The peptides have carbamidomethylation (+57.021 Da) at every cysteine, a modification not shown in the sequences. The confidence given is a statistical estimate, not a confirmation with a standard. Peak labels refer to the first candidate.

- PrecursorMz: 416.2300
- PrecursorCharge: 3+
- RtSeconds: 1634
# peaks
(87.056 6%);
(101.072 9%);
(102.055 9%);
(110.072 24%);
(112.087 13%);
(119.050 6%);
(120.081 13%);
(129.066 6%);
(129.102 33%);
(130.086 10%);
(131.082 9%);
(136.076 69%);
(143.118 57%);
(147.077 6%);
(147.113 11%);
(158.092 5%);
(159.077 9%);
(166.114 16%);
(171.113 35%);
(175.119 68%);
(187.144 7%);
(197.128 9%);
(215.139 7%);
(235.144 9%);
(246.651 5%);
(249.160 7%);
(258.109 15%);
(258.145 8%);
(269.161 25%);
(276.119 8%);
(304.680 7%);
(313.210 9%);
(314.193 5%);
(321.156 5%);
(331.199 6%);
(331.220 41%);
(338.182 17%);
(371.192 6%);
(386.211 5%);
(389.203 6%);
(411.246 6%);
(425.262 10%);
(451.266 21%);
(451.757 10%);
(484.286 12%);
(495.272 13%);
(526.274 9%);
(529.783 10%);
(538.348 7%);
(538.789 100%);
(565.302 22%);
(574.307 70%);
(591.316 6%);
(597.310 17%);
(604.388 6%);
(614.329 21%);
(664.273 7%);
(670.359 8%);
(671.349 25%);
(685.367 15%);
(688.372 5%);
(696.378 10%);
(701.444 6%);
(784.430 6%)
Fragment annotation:
175.119	y1 +R
331.220	y2 +R
166.114	y2 2+
688.372	y5 +LED
451.757	y7 2+ +TL
495.272	y8 2+ +S
538.789	y9 2+ +S
574.307	y10 2+ +A
171.113	b2 +VA
258.145	b3 +S
158.092	y1-NH3
313.210	y2-H2O
314.193	y2-NH3
670.359	y5-H2O
671.349	y5-NH3
784.430	y6-NH3
529.783	y9-H2O 2+
565.302	y10-H2O 2+
143.118	a2
131.082	int AS-CO
159.077	int AS
187.144	int TL-CO
197.128	int TL-H2O
215.139	int TL
258.109	int SST-H2O
276.119	int SST
389.203	int SSTL
102.055	E immonium
112.087	R-NH3 immonium
Suggested sequence: VASSTLLEDRR
Conf.: very strong
Other candidates: -
Modified residues: none | Elemental formula: C51H91N17O19 | Intensity explained: 58% | Cleavages seen: 7 of 10 | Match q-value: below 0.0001 | Protein's organism: Dicentrarchus labrax | Residues whose order the peaks leave open: T5-L6, L7-D9

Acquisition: Organism: Dicentrarchus labrax. Proteins were cut into peptides with trypsin. MS instrument: Q Exactive.